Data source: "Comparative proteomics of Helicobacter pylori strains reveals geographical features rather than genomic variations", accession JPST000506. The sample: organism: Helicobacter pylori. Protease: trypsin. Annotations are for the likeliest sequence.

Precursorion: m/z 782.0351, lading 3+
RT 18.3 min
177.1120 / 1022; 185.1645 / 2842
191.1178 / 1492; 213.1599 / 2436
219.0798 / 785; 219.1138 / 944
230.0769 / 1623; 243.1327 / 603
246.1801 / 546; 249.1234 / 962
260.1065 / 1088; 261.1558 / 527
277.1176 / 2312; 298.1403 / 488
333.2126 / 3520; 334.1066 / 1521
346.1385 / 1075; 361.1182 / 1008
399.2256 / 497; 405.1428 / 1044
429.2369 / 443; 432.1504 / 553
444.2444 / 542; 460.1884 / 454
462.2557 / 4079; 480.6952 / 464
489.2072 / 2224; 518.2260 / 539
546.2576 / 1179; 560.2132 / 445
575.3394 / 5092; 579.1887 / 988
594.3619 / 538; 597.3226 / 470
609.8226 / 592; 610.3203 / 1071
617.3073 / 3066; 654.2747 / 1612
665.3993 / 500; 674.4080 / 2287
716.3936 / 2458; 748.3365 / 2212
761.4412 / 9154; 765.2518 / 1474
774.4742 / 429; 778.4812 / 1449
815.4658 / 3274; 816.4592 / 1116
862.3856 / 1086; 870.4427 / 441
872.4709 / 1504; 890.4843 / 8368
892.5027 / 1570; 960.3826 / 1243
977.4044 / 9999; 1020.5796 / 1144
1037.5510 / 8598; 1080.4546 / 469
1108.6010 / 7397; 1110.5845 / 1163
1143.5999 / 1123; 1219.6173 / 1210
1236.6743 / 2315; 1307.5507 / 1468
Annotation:
y2	246.1801
y3	333.2126
y4	462.2557
y5	575.3394
y6	674.4080
y7	761.4412
y8	890.4843
y9	1037.5510
y10	1108.6010
b2	213.1599
b4	399.2256
b5	546.2576
b6	617.3073
b7	748.3365
b8	862.3856
b9	977.4044
b12	1307.5507
y4-H2O	444.2444
y8-H2O	872.4709
y11-NH3	1219.6173
y11-H2O²⁺	609.8226
y11-NH3²⁺	610.3203
b9-NH3	960.3826
a2	185.1645
AF-CO internal	191.1178
M[Oxidation]A internal	219.0798
AF internal	219.1138
ND internal	230.0769
LE internal	243.1327
FE-CO internal	249.1234
MQ internal	260.1065
FE internal	277.1176
ADM[Oxidation] internal	334.1066
MND internal	361.1182
ADM[Oxidation]A internal	405.1428
ESVL internal	429.2369
AMND internal	432.1504
Best hit: VLADM[Oxidation]AMNDMQAFESVLESVK, 95%
Formula: C99H162N24O35S3
Calculated mass: 2343.0797 Da
Precursor error: +1.6 ppm
Backbone bonds with an ion: 16 of 20
Protein: Large ribosomal subunit protein bL20 (rplT, A0A0L0Q7E5)
Protein positions: 93-113
Observed mass: 2343.083 Da